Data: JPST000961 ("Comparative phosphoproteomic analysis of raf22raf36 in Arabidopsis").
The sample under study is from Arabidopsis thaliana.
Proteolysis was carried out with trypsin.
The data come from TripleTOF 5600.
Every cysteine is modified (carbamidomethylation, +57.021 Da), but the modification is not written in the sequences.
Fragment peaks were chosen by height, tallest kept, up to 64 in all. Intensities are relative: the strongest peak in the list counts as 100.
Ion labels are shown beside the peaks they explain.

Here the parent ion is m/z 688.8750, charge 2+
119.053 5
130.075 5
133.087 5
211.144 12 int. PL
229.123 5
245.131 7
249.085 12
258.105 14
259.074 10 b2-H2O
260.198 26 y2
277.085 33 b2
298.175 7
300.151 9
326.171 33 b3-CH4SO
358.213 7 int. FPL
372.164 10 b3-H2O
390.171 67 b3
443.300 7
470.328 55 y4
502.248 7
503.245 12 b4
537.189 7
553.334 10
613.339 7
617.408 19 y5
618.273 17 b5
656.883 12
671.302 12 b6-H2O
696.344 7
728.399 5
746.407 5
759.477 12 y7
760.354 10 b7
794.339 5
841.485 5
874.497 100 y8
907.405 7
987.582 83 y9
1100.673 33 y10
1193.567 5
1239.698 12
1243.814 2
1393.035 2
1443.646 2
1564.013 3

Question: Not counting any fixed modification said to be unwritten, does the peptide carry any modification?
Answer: Yes, report oxidation on M1.

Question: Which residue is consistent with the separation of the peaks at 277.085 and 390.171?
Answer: The residue matching the gap of 113.086 is leucine or isoleucine (L/I), residue mass 113.084.

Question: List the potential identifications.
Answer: M[+15.9949]ELIDAAFPLLK
Reliability: very strong

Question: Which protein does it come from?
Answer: Malate dehydrogenase 1, cytoplasmic (MDH1, P93819), residues 56 to 67; it is shared, with other genes numbering 2.

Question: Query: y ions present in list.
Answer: y2, y4, y5, y7, y8, y9 and y10.

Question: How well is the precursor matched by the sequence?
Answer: By calculation the m/z is 688.8783, which means an error of -4.8 ppm.

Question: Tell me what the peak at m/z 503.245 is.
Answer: m/z 503.245 is identified as b4, representing the first 4 residues (MELI), charge 1+.